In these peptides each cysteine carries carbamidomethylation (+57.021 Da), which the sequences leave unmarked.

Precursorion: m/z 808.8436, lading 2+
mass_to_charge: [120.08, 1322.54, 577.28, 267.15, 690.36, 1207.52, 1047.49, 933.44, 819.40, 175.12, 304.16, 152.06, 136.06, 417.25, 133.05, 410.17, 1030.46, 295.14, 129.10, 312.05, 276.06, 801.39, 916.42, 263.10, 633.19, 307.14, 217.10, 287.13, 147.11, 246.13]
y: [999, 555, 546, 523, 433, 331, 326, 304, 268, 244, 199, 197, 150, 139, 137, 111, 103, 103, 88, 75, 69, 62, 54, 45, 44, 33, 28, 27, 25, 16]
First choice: FFDCNNEICIER
Assignment confidence: high
Precursor error: -2.0 ppm
Share of listed intensity explained: 87%
Bond coverage: 10 of 11
Source protein: UMP-CMP kinase (CMPK1, P30085)
Protein positions: 119-130
Species: Homo sapiens
Precursor neutral mass: 1615.673 Da
Specificity: one end was not made by the enzyme
Assignments: 120.08 -> F immonium, 175.12 -> y1, 267.15 -> a2, 276.06 -> internal DC, 287.13 -> y2-NH3, 295.14 -> b2, 304.16 -> y2, 410.17 -> b3, 417.25 -> y3, 577.28 -> y4, 690.36 -> y5, 801.39 -> y6-H2O, 819.40 -> y6, 916.42 -> y7-NH3, 933.44 -> y7, 1030.46 -> y8-NH3, 1047.49 -> y8, 1207.52 -> y9, 1322.54 -> y10

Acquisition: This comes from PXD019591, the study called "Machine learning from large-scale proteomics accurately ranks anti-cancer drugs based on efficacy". Taxonomy: Homo sapiens. Enzyme: trypsin. The data come from Q Exactive Plus.